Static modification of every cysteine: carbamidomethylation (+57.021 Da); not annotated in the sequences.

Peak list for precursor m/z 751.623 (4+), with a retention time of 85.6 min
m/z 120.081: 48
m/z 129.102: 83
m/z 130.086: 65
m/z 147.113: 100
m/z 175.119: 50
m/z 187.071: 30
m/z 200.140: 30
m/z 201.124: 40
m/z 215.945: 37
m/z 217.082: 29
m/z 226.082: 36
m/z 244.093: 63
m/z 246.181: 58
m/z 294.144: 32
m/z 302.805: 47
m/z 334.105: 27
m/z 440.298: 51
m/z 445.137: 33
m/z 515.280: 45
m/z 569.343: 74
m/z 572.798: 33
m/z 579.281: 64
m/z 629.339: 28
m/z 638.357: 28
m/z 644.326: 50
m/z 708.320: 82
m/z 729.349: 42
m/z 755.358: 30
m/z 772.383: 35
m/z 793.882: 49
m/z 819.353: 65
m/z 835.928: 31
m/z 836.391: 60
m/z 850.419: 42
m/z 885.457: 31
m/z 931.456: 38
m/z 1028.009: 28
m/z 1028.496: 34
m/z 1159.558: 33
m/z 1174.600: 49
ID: RAVIESENSAERDQLLENLQEGM(+15.99)EVK
Confidence: 0.90
Share of listed intensity explained: 60%
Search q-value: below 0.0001
Protein's organism: Proteus mirabilis
Observed mass: 3002.463 Da
Order not fixed by the main ion series: R1-I4, S6-D13, Q14-N18, L19-Q20, G22-E24
Peak annotations: 147.113 = y1 +K, 246.181 = y2 +V, 579.281 = y5 +GM(+15.99)E, 708.320 = y6 +E, 440.298 = b4, 569.343 = b5 +E, 729.349 = b13++, 1028.009 = b18++, 129.102 = y1-H2O, 130.086 = y1-NH3, 515.280 = y5-CH4SO, 644.326 = y6-CH4SO, 772.383 = y7-CH4SO, 819.353 = y7-NH3, 931.456 = y8-H2O, 638.357 = b6-H2O, 187.071 = int EG, 217.082 = int ES, 226.082 = int EN-H2O, 244.093 = int EN, 334.105 = int EGM(+15.99)

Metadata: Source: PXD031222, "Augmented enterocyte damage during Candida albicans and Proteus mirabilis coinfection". The study's record names Candida albicans and Proteus mirabilis HI4320. The sample: strain: HI4320; medium: KBM cell culture medium; treatment: none (unconditioned medium); time: 5 h. Protein cleavage by trypsin. MS instrument: Q Exactive HF.